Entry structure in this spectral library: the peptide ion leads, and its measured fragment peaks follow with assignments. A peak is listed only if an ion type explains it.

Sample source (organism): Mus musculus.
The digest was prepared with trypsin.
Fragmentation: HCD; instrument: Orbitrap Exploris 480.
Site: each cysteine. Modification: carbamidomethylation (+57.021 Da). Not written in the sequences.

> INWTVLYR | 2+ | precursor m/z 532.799
136.076;3 <imm Y>,
159.092;32 <imm W>,
175.119;14 <y1>,
183.113;15 <int TV-H2O>,
200.140;10 <a2>,
201.123;4 <int TV>,
211.107;16 <b2-NH3>,
228.135;41 <b2>,
273.135;8 <int NW-CO>,
288.135;3 <int WT>,
301.131;4 <int NW>,
321.157;3 <y2-NH3>,
338.183;11 <y2>,
410.722;6 <y6-NH3(2+)>,
414.214;4 <b3>,
451.266;21 <y3>,
524.282;7 <precursor-NH3(2+)>,
550.335;39 <y4>,
651.383;72 <y5>,
819.448;4 <y6-H2O>,
820.438;4 <y6-NH3>,
837.462;100 <y6>,
934.482;10 <y7-NH3>,
951.504;47 <y7>
Reliability: very strong

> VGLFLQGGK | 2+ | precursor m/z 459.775
120.081;29 <imm F>,
129.103;25 <a2>,
147.113;12 <y1>,
157.097;28 <b2>,
261.157;31 <y3>,
270.183;12 <b3>,
318.182;9 <int GLF>,
371.206;6 <y4-H2O>,
372.185;12 <y4-NH3>,
502.299;51 <y5>,
649.368;83 <y6>,
762.448;32 <y7>,
819.472;100 <y8>
Reliability: very strong

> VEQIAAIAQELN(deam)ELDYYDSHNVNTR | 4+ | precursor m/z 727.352
110.072;18 <imm H>,
136.076;17 <imm Y>,
200.103;25 <int AQ>,
201.124;20 <a2>,
229.119;15 <b2>,
245.077;16 <int N(deam)E>,
258.109;17 <int EQ>,
329.147;14 <int AQE>,
357.177;16 <b3>,
390.211;13 <y3>,
603.324;14 <y5>,
612.339;36 <b6>,
634.788;16 <y10(2+)>,
692.307;26 <y11(2+)>,
725.419;24 <b7>,
748.843;44 <y12(2+)>,
813.368;23 <y13(2+)>,
827.414;18 <y7>,
862.374;19 <y14-NH3(2+)>,
870.877;100 <y14(2+)>,
927.412;36 <y15(2+)>,
942.446;24 <y8>,
991.937;16 <y16(2+)>,
1047.474;18 <y17-NH3(2+)>,
1105.510;23 <y9>,
1268.565;13 <y10>
Reliability: very strong

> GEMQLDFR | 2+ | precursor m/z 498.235
120.081;72 <imm F>,
159.076;52 <a2>,
175.119;18 <y1>,
187.072;60 <b2>,
260.106;27 <int MQ>,
318.114;10 <b3>,
322.188;100 <y2>,
396.690;8 <y6-NH3(2+)>,
437.214;34 <y3>,
550.299;67 <y4>,
660.351;8 <y5-H2O>,
661.333;27 <y5-NH3>,
678.358;74 <y5>,
809.397;74 <y6>
Reliability: very strong